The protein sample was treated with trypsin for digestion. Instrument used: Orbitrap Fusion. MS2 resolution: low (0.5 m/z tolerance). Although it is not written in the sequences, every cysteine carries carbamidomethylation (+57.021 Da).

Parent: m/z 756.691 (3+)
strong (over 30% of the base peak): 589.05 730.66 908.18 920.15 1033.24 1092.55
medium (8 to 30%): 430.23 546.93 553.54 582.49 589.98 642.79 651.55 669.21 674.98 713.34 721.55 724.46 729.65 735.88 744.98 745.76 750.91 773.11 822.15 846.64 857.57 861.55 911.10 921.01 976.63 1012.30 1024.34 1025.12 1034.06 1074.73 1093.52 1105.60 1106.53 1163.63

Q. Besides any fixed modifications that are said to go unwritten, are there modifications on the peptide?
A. No, none to report.

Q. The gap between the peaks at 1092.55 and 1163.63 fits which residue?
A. With a residue mass of 71.04, alanine (A) matches the gap of 71.08.

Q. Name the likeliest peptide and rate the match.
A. MNAHTATHLDAPFHFFPEGK (prob. 99%)

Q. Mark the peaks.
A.
430.23  y4
546.93  b10++
553.54  y9++
582.49  b11++
589.05  y10++
651.55  y17+++
713.34  y19+++
724.46  y6
750.91  precursor-H2O+++
773.11  b14++
822.15  y14++
846.64  b15++
857.57  y15++
861.55  y7
908.18  y16++
911.10  b16-H2O++
920.15  b16++
976.63  y17++
1012.30  y18++
1033.24  b18++
1092.55  b10
1093.52  b10 13C
1105.60  y9
1106.53  y9 13C
1163.63  b11

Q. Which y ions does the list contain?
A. y4, y6, y7, y9, y10, y14, y15, y16, y17, y18 and y19.

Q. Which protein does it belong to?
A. Cyclase family protein (B2M23_14780, A0AAC9QVV9), residues 48 to 67.

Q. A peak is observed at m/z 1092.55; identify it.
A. The peak at m/z 1092.55 comes from b10, that is, the first 10 residues (MNAHTATHLD), charge 1+.